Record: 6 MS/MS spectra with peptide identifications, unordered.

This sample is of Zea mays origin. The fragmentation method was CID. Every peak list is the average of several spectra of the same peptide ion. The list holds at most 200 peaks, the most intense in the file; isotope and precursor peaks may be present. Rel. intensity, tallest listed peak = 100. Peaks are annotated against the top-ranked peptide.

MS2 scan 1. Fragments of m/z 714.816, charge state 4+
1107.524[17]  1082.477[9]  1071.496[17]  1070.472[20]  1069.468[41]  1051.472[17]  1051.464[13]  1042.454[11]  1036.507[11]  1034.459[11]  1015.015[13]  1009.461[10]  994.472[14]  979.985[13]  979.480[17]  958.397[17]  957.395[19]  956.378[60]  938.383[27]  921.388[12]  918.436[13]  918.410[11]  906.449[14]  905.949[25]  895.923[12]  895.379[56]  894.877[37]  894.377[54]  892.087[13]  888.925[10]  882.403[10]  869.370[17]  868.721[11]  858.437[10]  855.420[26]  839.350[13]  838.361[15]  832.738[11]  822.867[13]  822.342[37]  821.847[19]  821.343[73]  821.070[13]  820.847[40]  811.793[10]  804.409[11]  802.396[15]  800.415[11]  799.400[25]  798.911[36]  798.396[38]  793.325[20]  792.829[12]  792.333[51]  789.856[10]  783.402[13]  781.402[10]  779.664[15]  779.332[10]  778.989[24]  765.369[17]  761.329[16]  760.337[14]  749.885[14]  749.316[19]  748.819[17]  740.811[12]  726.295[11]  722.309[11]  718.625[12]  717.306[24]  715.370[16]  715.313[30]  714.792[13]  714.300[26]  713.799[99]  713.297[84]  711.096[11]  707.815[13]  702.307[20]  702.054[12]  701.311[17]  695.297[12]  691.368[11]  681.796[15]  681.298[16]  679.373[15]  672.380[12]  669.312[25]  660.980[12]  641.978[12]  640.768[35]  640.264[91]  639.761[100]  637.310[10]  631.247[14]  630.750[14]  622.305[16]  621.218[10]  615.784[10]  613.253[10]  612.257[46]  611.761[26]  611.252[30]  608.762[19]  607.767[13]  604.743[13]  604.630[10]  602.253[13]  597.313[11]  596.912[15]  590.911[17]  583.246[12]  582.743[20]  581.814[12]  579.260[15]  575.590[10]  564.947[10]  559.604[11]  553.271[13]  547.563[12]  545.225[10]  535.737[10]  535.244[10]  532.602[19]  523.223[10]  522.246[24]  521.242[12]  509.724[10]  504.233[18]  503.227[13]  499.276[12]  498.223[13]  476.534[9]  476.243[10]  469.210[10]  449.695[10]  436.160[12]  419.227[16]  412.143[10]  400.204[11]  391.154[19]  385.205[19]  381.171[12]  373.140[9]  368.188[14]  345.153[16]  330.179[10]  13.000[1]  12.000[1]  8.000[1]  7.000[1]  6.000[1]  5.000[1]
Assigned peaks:
701.311	y(7)
838.361	y(8) +H
895.379	y(9) +G
582.743	y(12)^2+ +GPD
611.252	y(13)^2+ +G
639.761	y(14)^2+ +G
748.819	y(16)^2+ +AF
792.333	y(17)^2+ +S
820.847	y(18)^2+ +G
547.563	y(18)^3+
894.377	y(19)^2+ +F
778.989	y(24)^3+
522.246	b(5)
669.312	b(6) +F
956.378	b(9) +GDD
1069.468	b(10) +I
637.310	y(7)-CH4SO
821.343	y(8)-NH3
545.225	y(11)-H2O^2+
579.260	y(13)-CH4SO^2+
602.253	y(13)-H2O^2+
607.767	y(14)-CH4SO^2+
630.750	y(14)-H2O^2+
631.247	y(14)-NH3^2+
760.337	y(17)-CH4SO^2+
391.154	b(4)-H2O
504.233	b(5)-H2O
938.383	b(9)-H2O
1051.472	b(10)-H2O
583.246	y(12)^2+ M+1
611.761	y(13)^2+ M+1
640.264	y(14)^2+ M+1
640.768	y(14)^2+ M+2
749.316	y(16)^2+ M+1
779.332	y(24)^3+ M+1
779.664	y(24)^3+ M+2
792.829	y(17)^2+ M+1
793.325	y(17)^2+ M+2
822.342	y(8)-NH3 M+1
894.877	y(19)^2+ M+1
957.395	b(9) M+1
958.397	b(9) M+2
1070.472	b(10) M+1
Top candidate: FSSSIFGDDIFGSAFGGGPDGHGM(+15.99)HAGGR (probable, 90%)
Elemental formula: C124H174N36O41S | Matched intensity: 42% | Residues the ladder does not order: F1-I5, G7-D9, A14-F15, G18-D20, G23-R29

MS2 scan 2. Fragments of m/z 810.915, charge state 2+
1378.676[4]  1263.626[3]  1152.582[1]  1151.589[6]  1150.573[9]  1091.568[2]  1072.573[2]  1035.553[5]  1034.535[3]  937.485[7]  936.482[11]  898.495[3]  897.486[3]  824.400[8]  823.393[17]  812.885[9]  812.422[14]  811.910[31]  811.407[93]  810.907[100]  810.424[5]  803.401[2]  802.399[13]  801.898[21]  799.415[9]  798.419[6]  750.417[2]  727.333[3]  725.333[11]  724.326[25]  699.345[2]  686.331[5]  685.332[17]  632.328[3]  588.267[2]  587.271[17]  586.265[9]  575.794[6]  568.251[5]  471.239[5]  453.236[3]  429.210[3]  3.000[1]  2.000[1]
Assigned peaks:
587.271	y(5)
724.326	y(6) +H
823.393	y(7) +V
936.482	y(8) +L
1035.553	y(9) +V
1150.573	y(10) +D
575.794	y(10)^2+
1263.626	y(11) +I
632.328	y(11)^2+
1378.676	y(12) +D
471.239	b(4)
586.265	b(5) +D
685.332	b(6) +V
798.419	b(7) +L
897.486	b(8) +V
1034.535	b(9) +H
1091.568	b(10) +G
453.236	b(4)-H2O
568.251	b(5)-H2O
801.898	prec-H2O^2+
810.907	prec^2+
588.267	y(5) M+1
686.331	b(6) M+1
725.333	y(6) M+1
802.399	prec-H2O^2+ M+1
811.407	prec^2+ M+1
811.910	prec^2+ M+2
812.422	prec^2+ M+3
824.400	y(7) M+1
898.495	b(8) M+1
937.485	y(8) M+1
1151.589	y(10) M+1
1152.582	y(10) M+2
Top candidate: ELDIDVLVHGEPER (secure, 99%)
Elemental formula: C70H113N19O25 | Matched intensity: 93% | Residues the ladder does not order: E1-L2, E11-R14

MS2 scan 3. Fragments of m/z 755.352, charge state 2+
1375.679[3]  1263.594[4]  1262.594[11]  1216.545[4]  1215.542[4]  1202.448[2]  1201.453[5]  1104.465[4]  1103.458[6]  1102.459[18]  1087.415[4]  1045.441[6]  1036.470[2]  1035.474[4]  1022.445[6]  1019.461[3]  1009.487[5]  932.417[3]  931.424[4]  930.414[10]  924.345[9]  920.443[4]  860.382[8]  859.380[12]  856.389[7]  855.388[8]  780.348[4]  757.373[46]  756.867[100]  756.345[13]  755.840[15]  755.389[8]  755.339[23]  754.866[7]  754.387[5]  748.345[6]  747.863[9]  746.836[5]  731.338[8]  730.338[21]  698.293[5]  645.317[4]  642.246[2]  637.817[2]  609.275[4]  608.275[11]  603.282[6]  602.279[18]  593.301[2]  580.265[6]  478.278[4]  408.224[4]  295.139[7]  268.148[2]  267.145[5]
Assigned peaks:
602.279	y(6)
730.338	y(8) +GA
859.380	y(9) +E
930.414	y(10) +A
1045.441	y(11) +D
1102.459	y(12) +G
1215.542	y(13) +L
608.275	y(13)^2+
295.139	b(2) +FF
408.224	b(3) +L
580.265	b(5) +GD
780.348	b(7) +AE
267.145	a(2)
755.339	prec^2+
603.282	y(6) M+1
731.338	y(8) M+1
755.840	prec^2+ M+1
756.345	prec^2+ M+2
860.382	y(9) M+1
931.424	y(10) M+1
932.417	y(10) M+2
1103.458	y(12) M+1
1104.465	y(12) M+2
1216.545	y(13) M+1
Top candidate: FFLGDAEGAPDGASR (secure, 99%)
Elemental formula: C66H96N18O23 | Matched intensity: 43% | Residues the ladder does not order: G8-A9, P10-R15

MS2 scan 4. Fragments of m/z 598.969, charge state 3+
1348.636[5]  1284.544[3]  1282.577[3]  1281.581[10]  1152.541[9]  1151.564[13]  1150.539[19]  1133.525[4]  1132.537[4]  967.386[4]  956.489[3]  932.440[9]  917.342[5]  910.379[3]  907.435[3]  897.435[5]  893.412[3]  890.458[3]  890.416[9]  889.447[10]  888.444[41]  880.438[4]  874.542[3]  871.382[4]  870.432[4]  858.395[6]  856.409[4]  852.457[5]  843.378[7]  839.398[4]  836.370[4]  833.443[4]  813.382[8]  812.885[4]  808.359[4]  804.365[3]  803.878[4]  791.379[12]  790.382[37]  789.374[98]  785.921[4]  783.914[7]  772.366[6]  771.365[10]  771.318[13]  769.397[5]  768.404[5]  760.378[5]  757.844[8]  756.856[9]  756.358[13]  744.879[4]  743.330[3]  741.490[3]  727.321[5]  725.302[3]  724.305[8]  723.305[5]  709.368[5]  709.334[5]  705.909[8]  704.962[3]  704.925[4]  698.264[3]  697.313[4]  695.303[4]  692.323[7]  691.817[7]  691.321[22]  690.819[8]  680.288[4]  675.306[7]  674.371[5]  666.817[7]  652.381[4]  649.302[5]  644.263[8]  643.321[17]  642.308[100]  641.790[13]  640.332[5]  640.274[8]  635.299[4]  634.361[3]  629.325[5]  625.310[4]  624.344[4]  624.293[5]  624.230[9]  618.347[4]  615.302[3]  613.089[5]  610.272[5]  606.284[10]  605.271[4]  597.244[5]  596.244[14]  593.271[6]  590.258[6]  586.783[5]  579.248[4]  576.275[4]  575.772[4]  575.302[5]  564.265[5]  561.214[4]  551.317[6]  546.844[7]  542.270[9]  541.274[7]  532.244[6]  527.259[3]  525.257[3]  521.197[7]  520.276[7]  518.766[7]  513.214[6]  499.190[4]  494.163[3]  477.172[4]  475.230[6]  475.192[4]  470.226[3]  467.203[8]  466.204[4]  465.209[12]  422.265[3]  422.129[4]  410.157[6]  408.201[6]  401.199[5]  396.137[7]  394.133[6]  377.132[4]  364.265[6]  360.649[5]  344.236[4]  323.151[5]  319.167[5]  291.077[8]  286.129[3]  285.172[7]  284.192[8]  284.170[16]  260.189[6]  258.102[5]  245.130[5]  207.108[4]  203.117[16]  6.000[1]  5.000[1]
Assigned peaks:
284.170	y(2) +HK
207.108	y(3)^2+ +E
470.226	y(4) +G
541.274	y(5) +A
642.308	y(6) +T
789.374	y(7) +F
888.444	y(8) +V
1150.539	y(10) +DF
575.772	y(10)^2+
1281.581	y(11) +M
690.819	y(12)^2+ +V
756.358	y(13)^2+ +M
812.885	y(14)^2+ +L
284.192	b(3) +GLL
760.378	b(7)
907.435	b(8) +F
624.293	y(6)-H2O
771.365	y(7)-H2O
870.432	y(8)-H2O
1132.537	y(10)-H2O
1133.525	y(10)-NH3
803.878	y(14)-H2O^2+
804.365	y(14)-NH3^2+
593.271	prec-NH3^3+
245.130	LM internal
258.102	AGE internal
394.133	MDF internal
475.230	LMVM internal
477.172	MVMD internal
285.172	y(2) M+1
576.275	y(10)^2+ M+1
643.321	y(6) M+1
756.856	y(13)^2+ M+1
772.366	y(7)-H2O M+1
790.382	y(7) M+1
791.379	y(7) M+2
813.382	y(14)^2+ M+1
889.447	y(8) M+1
890.458	y(8) M+2
1282.577	y(11) M+1
Top candidate: GLLMVMDFVFTAGEHK (secure, 99%)
Elemental formula: C82H127N19O22S2 | Matched intensity: 45% | Residues the ladder does not order: G1-L2, H15-K16

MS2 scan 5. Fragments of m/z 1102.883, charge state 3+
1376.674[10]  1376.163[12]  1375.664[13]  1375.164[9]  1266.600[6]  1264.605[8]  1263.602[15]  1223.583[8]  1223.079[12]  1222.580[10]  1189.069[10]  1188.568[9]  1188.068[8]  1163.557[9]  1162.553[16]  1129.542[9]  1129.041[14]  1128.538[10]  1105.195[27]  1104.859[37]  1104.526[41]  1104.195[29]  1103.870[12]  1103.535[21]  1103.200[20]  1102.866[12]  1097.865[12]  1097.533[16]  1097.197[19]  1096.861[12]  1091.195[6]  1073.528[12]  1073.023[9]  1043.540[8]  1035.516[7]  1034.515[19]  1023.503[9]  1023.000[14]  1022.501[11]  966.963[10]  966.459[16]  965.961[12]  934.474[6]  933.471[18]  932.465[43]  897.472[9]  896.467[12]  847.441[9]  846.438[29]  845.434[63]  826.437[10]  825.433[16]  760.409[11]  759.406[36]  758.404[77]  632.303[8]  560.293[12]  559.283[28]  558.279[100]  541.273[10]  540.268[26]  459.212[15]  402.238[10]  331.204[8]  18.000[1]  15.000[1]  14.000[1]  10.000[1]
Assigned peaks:
331.204	y(3) +VGR
402.238	y(4) +A
758.404	y(8)
845.434	y(9) +S
932.465	y(10) +S
1162.553	y(12) +ET
1263.602	y(13) +T
632.303	y(13)^2+
1375.164	y(28)^2+
459.212	b(6)
558.279	b(7) +V
825.433	b(10) +PGL
896.467	b(11) +A
1043.540	b(12) +F
540.268	b(7)-H2O
1096.861	prec-H2O^3+
1102.866	prec^3+
541.273	b(7)-H2O M+1
559.283	b(7) M+1
560.293	b(7) M+2
759.406	y(8) M+1
760.409	y(8) M+2
826.437	b(10) M+1
846.438	y(9) M+1
847.441	y(9) M+2
897.472	b(11) M+1
933.471	y(10) M+1
934.474	y(10) M+2
1097.197	prec-H2O^3+ M+1
1097.533	prec-H2O^3+ M+2
1097.865	prec-H2O^3+ M+3
1103.200	prec^3+ M+1
1103.535	prec^3+ M+2
1103.870	prec^3+ M+3
1163.557	y(12) M+1
1264.605	y(13) M+1
1375.664	y(28)^2+ M+1
1376.163	y(28)^2+ M+2
1376.674	y(28)^2+ M+3
Top candidate: GAGSSVVPGLAFGDTTVIDDALTETSSPTSAAVGR (probable, 90%)
Elemental formula: C140H228N38O54 | Matched intensity: 69% | Residues the ladder does not order: G1-V6, P8-L10, G13-L22, E24-T25, P28-A31, V33-R35

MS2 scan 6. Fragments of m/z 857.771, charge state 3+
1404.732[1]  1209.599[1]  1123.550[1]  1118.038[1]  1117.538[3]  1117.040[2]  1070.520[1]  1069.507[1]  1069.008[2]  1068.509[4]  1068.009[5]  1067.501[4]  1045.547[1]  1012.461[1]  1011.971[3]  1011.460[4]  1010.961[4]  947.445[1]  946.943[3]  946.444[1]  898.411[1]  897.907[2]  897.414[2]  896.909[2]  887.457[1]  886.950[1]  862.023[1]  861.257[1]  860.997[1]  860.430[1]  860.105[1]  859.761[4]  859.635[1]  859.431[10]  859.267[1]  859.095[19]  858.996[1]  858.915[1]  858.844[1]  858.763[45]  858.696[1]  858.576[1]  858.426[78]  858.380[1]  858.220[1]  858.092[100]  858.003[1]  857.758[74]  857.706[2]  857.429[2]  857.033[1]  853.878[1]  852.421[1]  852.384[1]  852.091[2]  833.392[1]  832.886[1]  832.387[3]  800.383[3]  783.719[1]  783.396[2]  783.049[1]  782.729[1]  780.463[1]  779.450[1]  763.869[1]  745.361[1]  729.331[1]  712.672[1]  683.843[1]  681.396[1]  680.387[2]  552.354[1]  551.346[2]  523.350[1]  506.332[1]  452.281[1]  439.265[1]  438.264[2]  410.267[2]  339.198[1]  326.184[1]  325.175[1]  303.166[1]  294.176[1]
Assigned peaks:
303.166	y(3) +AGR
729.331	y(7)
800.383	y(8) +A
683.843	y(13)^2+
763.869	y(14)^2+ +C(+57.02)
832.387	y(15)^2+ +H
896.909	y(16)^2+ +E
946.444	y(17)^2+ +V
1010.961	y(18)^2+ +E
1067.501	y(19)^2+ +L
1117.040	y(20)^2+ +V
782.729	y(21)^3+ +L
339.198	b(4)
438.264	b(5) +V
551.346	b(6) +L
680.387	b(7) +E
779.450	b(8) +V
1045.547	b(10) +EH
410.267	a(5)
523.350	a(6)
852.091	prec-NH3^3+
857.758	prec^3+
439.265	b(5) M+1
552.354	b(6) M+1
681.396	b(7) M+1
832.886	y(15)^2+ M+1
833.392	y(15)^2+ M+2
852.421	prec-NH3^3+ M+1
858.092	prec^3+ M+1
858.426	prec^3+ M+2
858.763	prec^3+ M+3
897.414	y(16)^2+ M+1
897.907	y(16)^2+ M+2
898.411	y(16)^2+ M+3
1011.460	y(18)^2+ M+1
1011.971	y(18)^2+ M+2
1012.461	y(18)^2+ M+3
1068.009	y(19)^2+ M+1
1068.509	y(19)^2+ M+2
1069.008	y(19)^2+ M+3
1117.538	y(20)^2+ M+1
1118.038	y(20)^2+ M+2
Top candidate: GPALVLEVEHC(+57.02)VVRPDAPAEEAGR (probable, 90%)
Elemental formula: C110H179N33O36S | Matched intensity: 84% | Residues the ladder does not order: G1-A3, V12-D16, P18-E21, A22-R24